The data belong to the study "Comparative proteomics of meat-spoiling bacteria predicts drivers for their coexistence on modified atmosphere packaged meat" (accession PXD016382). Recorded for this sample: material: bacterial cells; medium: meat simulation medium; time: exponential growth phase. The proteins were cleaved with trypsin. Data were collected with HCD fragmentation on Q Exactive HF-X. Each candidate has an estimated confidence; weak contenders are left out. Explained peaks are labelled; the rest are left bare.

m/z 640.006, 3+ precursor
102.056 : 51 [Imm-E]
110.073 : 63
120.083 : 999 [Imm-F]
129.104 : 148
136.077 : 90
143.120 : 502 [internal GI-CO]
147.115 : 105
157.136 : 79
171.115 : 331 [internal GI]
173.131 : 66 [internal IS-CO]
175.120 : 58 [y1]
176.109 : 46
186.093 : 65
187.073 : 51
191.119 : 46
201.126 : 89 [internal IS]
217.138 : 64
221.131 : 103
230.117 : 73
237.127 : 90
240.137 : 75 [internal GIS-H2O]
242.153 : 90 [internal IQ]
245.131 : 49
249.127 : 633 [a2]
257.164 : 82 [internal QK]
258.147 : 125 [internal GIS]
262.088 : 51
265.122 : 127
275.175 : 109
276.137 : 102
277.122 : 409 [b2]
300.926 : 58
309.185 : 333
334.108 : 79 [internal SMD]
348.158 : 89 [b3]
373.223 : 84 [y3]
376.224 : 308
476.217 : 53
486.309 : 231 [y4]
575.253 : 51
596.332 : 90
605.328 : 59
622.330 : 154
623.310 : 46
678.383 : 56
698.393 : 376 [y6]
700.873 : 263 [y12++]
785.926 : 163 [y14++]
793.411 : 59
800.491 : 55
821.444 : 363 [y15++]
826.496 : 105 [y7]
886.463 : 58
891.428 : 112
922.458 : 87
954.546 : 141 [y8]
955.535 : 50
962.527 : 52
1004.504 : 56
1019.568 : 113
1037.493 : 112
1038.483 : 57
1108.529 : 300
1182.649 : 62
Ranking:
  FEAGISMDIQKPDLPTR	confident, 99%
Monoisotopic mass: 1916.9666 Da; Explained intensity: 58%; Bonds covered: 9 of 16